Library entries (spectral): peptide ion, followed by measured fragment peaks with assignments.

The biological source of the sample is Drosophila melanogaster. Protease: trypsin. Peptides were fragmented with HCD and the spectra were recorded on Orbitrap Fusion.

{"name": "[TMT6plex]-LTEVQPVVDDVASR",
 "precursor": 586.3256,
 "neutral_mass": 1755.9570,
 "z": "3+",
 "mz": [166.05, 169.13, 175.12, 197.13, 213.09, 230.17, 245.12, 248.18, 315.26, 316.16, 330.13, 333.19, 343.25, 362.22, 376.28, 400.28, 426.29, 432.26, 444.30, 462.26, 497.78, 526.25, 529.32, 545.35, 547.28, 555.33, 573.34, 590.37, 644.42, 662.31, 672.41, 689.44, 761.38, 772.48, 800.47, 801.97, 830.45, 860.45, 957.50, 958.50],
 "intensity": [31, 217, 106, 106, 33, 186, 34, 35, 62, 40, 74, 49, 135, 43, 72, 36, 46, 255, 125, 64, 68, 47, 59, 138, 222, 48, 999, 37, 92, 199, 431, 69, 365, 55, 300, 30, 46, 100, 369, 369],
 "ion": ["", "int(PV-CO)", "y1", "int(PV)", "", "intact tag", "y2-NH3", "", "a1", "y3-NH3", "int(VDD)", "y3", "b1", "", "", "", "b2-H2O", "y4", "b2", "", "", "int(PVVDD)", "", "a3", "y5", "b3-H2O", "b3", "", "a4", "y6", "b4", "", "y7", "a5", "b5", "", "", "y8", "y9", "y9 M+1"]}
P(correct): 99%

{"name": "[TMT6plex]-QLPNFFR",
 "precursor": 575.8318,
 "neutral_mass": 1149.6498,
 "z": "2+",
 "mz": [120.08, 158.09, 175.12, 188.16, 190.10, 212.10, 230.17, 247.20, 267.15, 305.16, 314.15, 322.19, 330.23, 358.23, 359.17, 443.32, 452.23, 461.22, 469.26, 471.31, 506.24, 566.27, 567.32, 620.32, 654.41, 663.33, 680.35, 682.41, 776.41, 793.44, 801.48, 829.48, 921.50, 948.55, 975.51, 976.51, 978.52, 992.53, 993.53, 995.54],
 "intensity": [562, 135, 573, 56, 85, 225, 459, 58, 69, 192, 93, 78, 277, 881, 200, 168, 90, 65, 62, 999, 65, 99, 99, 53, 98, 238, 552, 720, 78, 322, 266, 302, 166, 54, 70, 77, 64, 504, 984, 665],
 "ion": ["imm F", "y1-NH3", "y1", "", "", "int(PN)", "intact tag", "", "", "y2-NH3", "", "y2", "a1", "b1", "int(PNF)", "a2", "y3-NH3", "", "y3", "b2", "int(PNFF)", "y4-NH3", "precursor-NH3++", "", "a4", "y5-NH3", "y5", "b4", "y6-NH3", "y6", "a5", "b5", "", "", "", "", "", "", "", ""]}
P(correct): 99%

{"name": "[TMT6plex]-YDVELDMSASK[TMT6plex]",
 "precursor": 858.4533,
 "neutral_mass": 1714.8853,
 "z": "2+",
 "mz": [173.15, 175.12, 176.16, 186.15, 188.16, 230.17, 248.18, 329.24, 365.24, 376.28, 393.23, 436.28, 463.31, 508.26, 534.34, 579.33, 607.33, 621.38, 708.38, 736.37, 752.42, 821.46, 849.45, 867.44, 964.48, 980.53, 1095.52, 1109.57, 1164.54, 1182.55, 1208.64, 1235.58, 1253.59, 1323.67, 1358.64, 1486.73, 1557.77, 1558.76, 1559.77, 1560.77],
 "intensity": [38, 54, 37, 53, 50, 999, 73, 39, 127, 266, 170, 43, 234, 821, 145, 72, 185, 187, 93, 407, 392, 36, 153, 193, 533, 158, 97, 120, 42, 89, 118, 32, 42, 73, 31, 40, 31, 85, 98, 178],
 "ion": ["", "", "", "", "", "intact tag", "", "", "a1", "y1", "b1", "", "y2", "b2", "y3", "a3", "b3", "y4", "a4", "b4", "y5", "a5", "b5", "y6", "b6", "y7", "b7", "y8", "b8-H2O", "b8", "y9", "b9-H2O", "b9", "y10", "", "", "", "", "", ""]}
P(correct): 99%

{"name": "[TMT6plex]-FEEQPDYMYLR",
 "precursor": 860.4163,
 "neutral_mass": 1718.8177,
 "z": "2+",
 "mz": [136.08, 158.09, 175.12, 188.16, 213.09, 230.17, 248.18, 249.16, 267.12, 271.18, 288.20, 295.11, 349.24, 376.15, 376.28, 377.24, 434.24, 451.27, 458.17, 478.29, 506.28, 507.19, 607.33, 635.32, 652.35, 735.39, 745.37, 763.38, 957.45, 975.46, 1085.51, 1138.53, 1214.55, 1269.57, 1343.59, 1490.66, 1545.67, 1561.70, 1562.70, 1564.71],
 "intensity": [328, 75, 419, 75, 174, 817, 67, 91, 68, 104, 67, 108, 165, 171, 108, 211, 100, 62, 58, 128, 305, 68, 127, 383, 121, 163, 999, 564, 264, 624, 140, 209, 130, 129, 109, 75, 60, 115, 268, 197],
 "ion": ["imm Y", "y1-NH3", "y1", "", "int(PD)", "intact tag", "", "", "int(YM-CO)", "y2-NH3", "y2", "int(YM)", "a1", "int(PDY)", "", "b1", "y3-NH3", "y3", "int(YMY)", "a2", "b2", "int(PDYM)", "a3", "b3", "", "a4", "y5", "b4", "y7", "b6", "y8", "b7", "y9", "b8", "y10", "", "", "", "", ""]}
P(correct): 99%

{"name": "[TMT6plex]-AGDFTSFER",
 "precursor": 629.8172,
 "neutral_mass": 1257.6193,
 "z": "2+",
 "mz": [120.08, 136.08, 158.09, 175.12, 188.16, 230.17, 269.12, 273.21, 277.12, 287.14, 293.11, 301.21, 304.16, 317.20, 376.28, 404.23, 450.20, 473.26, 489.32, 517.32, 614.29, 618.37, 620.33, 646.36, 721.37, 765.44, 786.38, 790.39, 793.43, 808.41, 928.50, 943.45, 956.49, 959.43, 1030.48, 1085.53, 1087.50, 1101.51, 1102.52, 1104.52],
 "intensity": [420, 291, 147, 999, 64, 619, 160, 88, 65, 157, 62, 84, 80, 102, 67, 143, 84, 405, 76, 188, 242, 115, 118, 763, 100, 111, 234, 99, 455, 155, 73, 103, 132, 70, 149, 67, 70, 249, 432, 551],
 "ion": ["imm F", "", "y1-NH3", "y1", "", "intact tag", "", "a1", "", "y2-NH3", "", "b1", "y2", "", "", "", "", "b3", "", "", "", "", "b4", "", "b5", "", "y6", "b6-H2O", "", "b6", "", "", "", "", "", "", "", "", "", ""]}
P(correct): 99%